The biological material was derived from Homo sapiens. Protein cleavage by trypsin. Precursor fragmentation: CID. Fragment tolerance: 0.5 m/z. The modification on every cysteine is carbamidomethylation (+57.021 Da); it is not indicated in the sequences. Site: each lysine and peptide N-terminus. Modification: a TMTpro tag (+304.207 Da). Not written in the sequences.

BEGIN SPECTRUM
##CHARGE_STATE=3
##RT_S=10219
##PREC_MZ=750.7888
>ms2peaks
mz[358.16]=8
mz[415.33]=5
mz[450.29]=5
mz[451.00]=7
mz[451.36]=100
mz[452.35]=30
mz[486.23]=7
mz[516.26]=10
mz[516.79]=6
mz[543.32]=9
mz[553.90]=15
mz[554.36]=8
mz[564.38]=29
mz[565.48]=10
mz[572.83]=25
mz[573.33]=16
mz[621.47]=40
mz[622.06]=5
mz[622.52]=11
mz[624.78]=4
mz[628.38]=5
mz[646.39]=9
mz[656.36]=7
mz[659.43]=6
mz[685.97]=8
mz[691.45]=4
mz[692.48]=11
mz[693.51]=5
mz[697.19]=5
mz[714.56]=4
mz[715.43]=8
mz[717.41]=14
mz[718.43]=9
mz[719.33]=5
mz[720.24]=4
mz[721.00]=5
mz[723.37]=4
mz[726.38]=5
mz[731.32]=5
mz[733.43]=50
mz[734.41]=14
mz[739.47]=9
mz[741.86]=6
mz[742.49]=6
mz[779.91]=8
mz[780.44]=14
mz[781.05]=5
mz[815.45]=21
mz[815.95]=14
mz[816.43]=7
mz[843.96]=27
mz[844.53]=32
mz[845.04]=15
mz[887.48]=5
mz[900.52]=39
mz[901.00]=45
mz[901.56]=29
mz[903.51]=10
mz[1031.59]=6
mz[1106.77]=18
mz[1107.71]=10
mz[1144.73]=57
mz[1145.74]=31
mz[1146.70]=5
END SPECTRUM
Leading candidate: DLIAWQIPFLGAGIK (prob. 0.99)
Elemental formula: C96[13C]14H174N20[15N]4O25; Explained intensity: 57%; Bond coverage: 9 of 14; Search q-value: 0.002; Species: Homo sapiens; Measured neutral mass: 2249.345 Da; Residues whose order the peaks leave open: D1-I3, P8-G11
Identified fragments: 451.36 is y1, 452.35 is y1 13C, 553.90 is y8^2, 564.38 is y2, 565.48 is y2 13C, 572.83 is b7^2, 621.47 is y3, 628.38 is b3-18, 646.39 is b3, 685.97 is b9-18^2, 692.48 is y4, 693.51 is y4 13C, 717.41 is b4, 742.49 is b10-18^2, 780.44 is b11^2, 815.45 is b12^2, 843.96 is b13^2, 901.00 is b14^2, 903.51 is b5, 1031.59 is b6, 1106.77 is y8, 1107.71 is y8 13C, 1144.73 is b7, 1145.74 is b7 13C